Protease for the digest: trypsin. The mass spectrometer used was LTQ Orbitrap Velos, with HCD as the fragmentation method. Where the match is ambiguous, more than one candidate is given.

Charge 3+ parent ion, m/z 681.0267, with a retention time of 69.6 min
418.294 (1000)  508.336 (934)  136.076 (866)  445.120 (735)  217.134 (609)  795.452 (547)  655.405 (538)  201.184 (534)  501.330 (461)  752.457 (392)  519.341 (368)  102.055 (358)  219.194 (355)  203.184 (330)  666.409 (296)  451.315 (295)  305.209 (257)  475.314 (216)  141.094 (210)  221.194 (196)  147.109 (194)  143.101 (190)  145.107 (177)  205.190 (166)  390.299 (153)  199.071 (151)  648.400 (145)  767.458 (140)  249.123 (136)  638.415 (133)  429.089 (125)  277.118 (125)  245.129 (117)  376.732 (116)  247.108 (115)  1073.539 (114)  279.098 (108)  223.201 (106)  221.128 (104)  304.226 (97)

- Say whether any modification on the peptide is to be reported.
  Yes. Modification(s): an iTRAQ 8-plex tag on the N-terminus and an iTRAQ 8-plex tag on K12.

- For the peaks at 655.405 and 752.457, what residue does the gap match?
  Delta = 97.052; match: proline (P) (residue mass 97.053).

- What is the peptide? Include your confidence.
  [iTRAQ8plex]-LTFEYDSEPFGK[iTRAQ8plex] - firm

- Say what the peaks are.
  451.32 (y1 +K[iTRAQ8plex]), 508.34 (y2 +G), 655.41 (y3 +F), 752.46 (y4 +P), 376.73 (y4++), 418.29 (b1 +[iTRAQ8plex]-L), 519.34 (b2 +T), 666.41 (b3 +F), 795.45 (b4 +E), 1073.54 (b6 +YD), 501.33 (b2-H2O), 648.40 (b3-H2O), 390.30 (a1), 638.42 (a3), 767.46 (a4), 217.13 (PF-CO internal), 221.13 (TF-CO internal), 245.13 (PF internal), 249.12 (TF internal), 277.12 (FE internal), 279.10 (YD internal), 102.06 (E immonium), 136.08 (Y immonium), 305.21 (cleaved tag)

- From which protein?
  Cryptochrome-2 (Cry2, Q923I8, Rattus norvegicus), residues 114 to 125.

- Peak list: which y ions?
  y1, y2, y3 and y4.

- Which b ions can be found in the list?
  b1, b2, b3, b4 and b6.